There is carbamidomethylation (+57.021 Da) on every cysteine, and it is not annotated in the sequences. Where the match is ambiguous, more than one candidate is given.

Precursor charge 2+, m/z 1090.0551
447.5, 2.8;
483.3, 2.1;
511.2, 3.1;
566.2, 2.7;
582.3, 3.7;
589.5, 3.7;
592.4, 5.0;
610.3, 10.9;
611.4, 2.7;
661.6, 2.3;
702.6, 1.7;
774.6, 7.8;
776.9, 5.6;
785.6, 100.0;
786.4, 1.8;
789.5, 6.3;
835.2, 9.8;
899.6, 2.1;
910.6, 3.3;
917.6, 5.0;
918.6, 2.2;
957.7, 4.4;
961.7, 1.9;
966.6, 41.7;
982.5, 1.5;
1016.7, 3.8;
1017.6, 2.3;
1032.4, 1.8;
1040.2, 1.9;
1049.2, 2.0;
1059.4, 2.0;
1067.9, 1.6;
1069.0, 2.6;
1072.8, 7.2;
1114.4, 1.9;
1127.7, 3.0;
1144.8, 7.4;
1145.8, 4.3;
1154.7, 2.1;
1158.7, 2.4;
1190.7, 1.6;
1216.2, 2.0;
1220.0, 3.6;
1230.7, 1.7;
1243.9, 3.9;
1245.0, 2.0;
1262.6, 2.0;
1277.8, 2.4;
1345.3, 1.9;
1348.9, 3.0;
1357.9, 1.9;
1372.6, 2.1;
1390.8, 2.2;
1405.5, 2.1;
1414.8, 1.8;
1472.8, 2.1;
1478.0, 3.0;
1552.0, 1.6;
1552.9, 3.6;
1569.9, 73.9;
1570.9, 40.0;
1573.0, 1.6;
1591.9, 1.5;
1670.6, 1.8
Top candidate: TDFFVPN[Deamidated]NVQVQSLTEAIR
Assignment confidence: 0.70
Other candidates: TDFFVPNN[Deamidated]VQVQSLTEAIR (0.25)
Neutral mass: 2178.096 Da
Marked peaks, assuming the first: a4 483.3, b4 511.2, a5 582.3, y5 589.5, b5-H2O 592.4, b5 610.3, b5 isotope 611.4, y6 702.6, y14 2+ 785.6, y7 789.5, y15 2+ 835.2, y8 917.6, y9 1016.7, y10-NH3 1127.7, y10 1144.8, y10 isotope 1145.8, y11 1243.9, y11 isotope 1245.0, b12-H2O 1372.6, b12 1390.8, y13 1472.8, b13 1478.0, y14-NH3 1552.9, y14 1569.9, y14 isotope 1570.9

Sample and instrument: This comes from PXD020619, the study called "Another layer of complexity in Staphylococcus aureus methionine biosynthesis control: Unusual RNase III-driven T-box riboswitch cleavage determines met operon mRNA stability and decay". The specimen is from Staphylococcus aureus subsp. aureus str. Newman. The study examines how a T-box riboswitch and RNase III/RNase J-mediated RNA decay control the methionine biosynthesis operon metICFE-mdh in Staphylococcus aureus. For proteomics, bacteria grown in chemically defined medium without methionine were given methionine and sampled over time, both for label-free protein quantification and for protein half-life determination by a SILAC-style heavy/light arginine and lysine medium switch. Recorded for this sample: strain: Newman; material: cells; medium: chemically defined medium without methionine; treatment: methionine addition after methionine deprivation; dose: 10 mM methionine. enzyme=trypsin. MS2 resolution: low (0.5 m/z tolerance).